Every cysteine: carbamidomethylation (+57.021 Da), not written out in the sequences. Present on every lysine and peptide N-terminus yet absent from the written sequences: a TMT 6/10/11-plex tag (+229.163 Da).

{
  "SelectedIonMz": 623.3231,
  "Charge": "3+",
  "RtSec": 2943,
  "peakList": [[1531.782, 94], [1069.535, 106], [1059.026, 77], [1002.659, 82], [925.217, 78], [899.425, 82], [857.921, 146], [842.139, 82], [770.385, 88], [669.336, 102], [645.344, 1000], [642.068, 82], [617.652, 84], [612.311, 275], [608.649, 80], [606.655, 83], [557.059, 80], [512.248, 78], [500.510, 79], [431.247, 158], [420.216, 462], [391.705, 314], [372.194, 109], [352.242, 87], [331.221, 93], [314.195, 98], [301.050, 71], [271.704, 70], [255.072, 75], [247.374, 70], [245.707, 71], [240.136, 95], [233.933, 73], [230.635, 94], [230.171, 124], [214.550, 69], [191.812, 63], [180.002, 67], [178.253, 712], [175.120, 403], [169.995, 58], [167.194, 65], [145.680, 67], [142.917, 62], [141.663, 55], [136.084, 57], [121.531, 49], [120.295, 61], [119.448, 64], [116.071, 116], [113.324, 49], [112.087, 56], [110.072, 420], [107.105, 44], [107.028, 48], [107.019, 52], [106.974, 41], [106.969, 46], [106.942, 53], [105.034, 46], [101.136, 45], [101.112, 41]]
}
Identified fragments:
175.120	y(1)
331.221	y(2)
230.635	y(3)²⁺
612.311	y(10)²⁺
431.247	b(2)
645.344	b(4)
391.705	b(5)²⁺
420.216	b(6)²⁺
314.195	y(2)-NH3
669.336	y(5)-NH3
770.385	y(6)-NH3
899.425	y(7)-NH3
1069.535	y(9)-NH3
617.652	precursor-NH3³⁺
512.248	PEER internal
110.072	immonium H
112.087	immonium R-NH3
230.171	intact tag
Assignment: NSVDHGIETPEERR
Estimated probability: 99%
Modified residues: only the fixed ones; Chemical formula: C74[13C]4H127N24[15N]O28; Calculated mass: 1866.9387 Da; Error: +4.7 ppm; Backbone bonds with an ion: 7 of 13; Taxon: Desulfitobacterium hafniense; Observed mass: 1866.947 Da

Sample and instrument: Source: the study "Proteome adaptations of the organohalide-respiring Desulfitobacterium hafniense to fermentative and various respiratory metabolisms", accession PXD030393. organism=Desulfitobacterium hafniense DCB-2. Experimental condition: strain: DCB-2; material: cells; extract: OFF-Gel peptide fraction; fraction: 03. The protease here was trypsin. Tandem mass spectra were obtained on Orbitrap Fusion Lumos by means of HCD fragmentation.